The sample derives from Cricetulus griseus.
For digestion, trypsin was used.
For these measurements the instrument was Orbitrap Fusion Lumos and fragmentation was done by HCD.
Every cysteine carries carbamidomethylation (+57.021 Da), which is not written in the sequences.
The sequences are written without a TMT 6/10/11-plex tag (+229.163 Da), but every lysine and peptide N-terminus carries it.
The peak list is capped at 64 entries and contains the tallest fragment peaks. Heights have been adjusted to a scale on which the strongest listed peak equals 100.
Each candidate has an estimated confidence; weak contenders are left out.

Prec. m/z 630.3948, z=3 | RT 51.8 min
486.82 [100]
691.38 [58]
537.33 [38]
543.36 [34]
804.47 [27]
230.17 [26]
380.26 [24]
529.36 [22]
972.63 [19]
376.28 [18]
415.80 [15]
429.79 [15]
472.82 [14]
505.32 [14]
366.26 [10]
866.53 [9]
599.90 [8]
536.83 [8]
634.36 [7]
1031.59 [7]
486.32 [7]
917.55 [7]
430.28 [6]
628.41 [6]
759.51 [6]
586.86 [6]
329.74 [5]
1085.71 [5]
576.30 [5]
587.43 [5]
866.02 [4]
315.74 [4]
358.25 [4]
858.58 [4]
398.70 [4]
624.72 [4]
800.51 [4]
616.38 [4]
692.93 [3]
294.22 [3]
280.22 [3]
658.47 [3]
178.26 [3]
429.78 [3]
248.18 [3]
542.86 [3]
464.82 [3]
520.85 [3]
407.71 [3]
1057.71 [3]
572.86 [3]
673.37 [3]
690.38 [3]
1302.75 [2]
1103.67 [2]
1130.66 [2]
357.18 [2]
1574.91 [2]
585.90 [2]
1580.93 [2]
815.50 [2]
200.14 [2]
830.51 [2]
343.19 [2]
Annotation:
mz,ion
376.28,y1 +K
505.32,y2 +E
634.36,y3 +E
691.38,y4 +G
804.47,y5 +L
917.55,y6 +L
1031.59,y7 +N
1130.66,y8 +V
1302.75,y10 +AT
587.43,b1 +K
294.22,b1++
658.47,b2 +A
329.74,b2++
759.51,b3 +T
380.26,b3++
858.58,b4 +V
429.79,b4++
972.63,b5 +N
486.82,b5++
1085.71,b6 +L
543.36,b6++
599.90,b7++ +L
628.41,b8++ +G
692.93,b9++ +E
673.37,y4-H2O
1057.71,a6
624.72,precursor-NH3+++
230.17,whole tag
Top hit: KATVNLLGEEK
Match confidence: high
Calculated mass: 1888.1602 Da | Mass error: +1.3 ppm | Intensity explained: 66% | Observed mass: 1888.163 Da | Order taken from the database: none